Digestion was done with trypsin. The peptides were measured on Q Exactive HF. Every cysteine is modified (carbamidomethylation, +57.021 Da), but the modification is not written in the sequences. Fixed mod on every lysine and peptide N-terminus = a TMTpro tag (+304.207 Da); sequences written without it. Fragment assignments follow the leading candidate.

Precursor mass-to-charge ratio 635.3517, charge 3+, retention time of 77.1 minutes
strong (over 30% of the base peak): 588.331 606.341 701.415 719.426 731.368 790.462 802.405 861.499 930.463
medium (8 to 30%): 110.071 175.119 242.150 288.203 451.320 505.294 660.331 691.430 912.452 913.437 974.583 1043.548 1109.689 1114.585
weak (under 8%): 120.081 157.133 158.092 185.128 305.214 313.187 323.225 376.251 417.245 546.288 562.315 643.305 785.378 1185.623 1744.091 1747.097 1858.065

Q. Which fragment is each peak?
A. 175.12 [y1 +R]; 288.20 [y2 +L]; 417.25 [y3 +E]; 546.29 [y4 +E]; 660.33 [y5 +N]; 731.37 [y6 +A]; 802.41 [y7 +A]; 930.46 [y8 +Q]; 1043.55 [y9 +L]; 1114.59 [y10 +A]; 1185.62 [y11 +A]; 376.25 [b1 +A]; 505.29 [b2 +E]; 606.34 [b3 +T]; 719.43 [b4 +L]; 790.46 [b5 +A]; 861.50 [b6 +A]; 974.58 [b7 +L]; 158.09 [y1-NH3]; 643.31 [y5-NH3]; 785.38 [y7-NH3]; 912.45 [y8-H2O]; 913.44 [y8-NH3]; 588.33 [b3-H2O]; 701.42 [b4-H2O]; 691.43 [a4]; 157.13 [internal-LA-CO]; 185.13 [internal-LA]; 242.15 [internal-LQ]; 313.19 [internal-ALQ]; 305.21 [tag ion]

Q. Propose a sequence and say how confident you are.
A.
- AETLAALQAANEELR (very high, 99%)

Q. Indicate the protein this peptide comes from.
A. Janus kinase and microtubule interacting protein 3 (Jakmip3, D3ZXX4), residues 15 to 29.

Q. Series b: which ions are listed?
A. b1, b2, b3, b4, b5, b6 and b7.

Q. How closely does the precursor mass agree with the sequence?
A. Error -0.1 ppm vs. calculated m/z 635.3518.